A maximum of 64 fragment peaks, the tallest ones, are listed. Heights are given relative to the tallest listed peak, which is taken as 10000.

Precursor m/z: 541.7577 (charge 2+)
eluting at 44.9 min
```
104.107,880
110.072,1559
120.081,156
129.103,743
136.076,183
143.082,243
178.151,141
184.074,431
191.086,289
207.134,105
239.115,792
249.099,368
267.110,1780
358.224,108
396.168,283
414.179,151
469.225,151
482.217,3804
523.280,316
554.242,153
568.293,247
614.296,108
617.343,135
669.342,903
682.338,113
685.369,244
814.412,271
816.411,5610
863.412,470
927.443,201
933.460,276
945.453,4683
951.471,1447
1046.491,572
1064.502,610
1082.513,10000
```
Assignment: HEFTVYRM
Estimated probability: 99%
Mods: none
Chemical formula: C49H71N13O13S
Calculated monoisotopic mass: 1081.5015 Da
Intensity explained: 71%
Cleavages seen: 6 of 7
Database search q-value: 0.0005
Source protein: BOS complex subunit NCLN (NCLN, Q969V3)
Residues: 44-51
Observed mass: 1081.501 Da
Residues whose order the peaks leave open: Y6-R7
Fragment ions:
110.072  H immonium
120.081  F immonium
136.076  Y immonium
239.115  a2
249.099  b2-H2O
267.110  b2
396.168  b3-H2O
414.179  b3
469.225  y3
568.293  y4
614.296  b5
669.342  y5
816.411  y6
927.443  y7-H2O
933.460  b7
945.453  y7
1082.513  p

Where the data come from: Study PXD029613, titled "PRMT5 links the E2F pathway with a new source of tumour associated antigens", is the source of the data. Sample source (organism): Homo sapiens. Sample details: strain: HCT116; material: colon cancer cells. The samples were not digested with a protease. MS instrument: Orbitrap Fusion Lumos.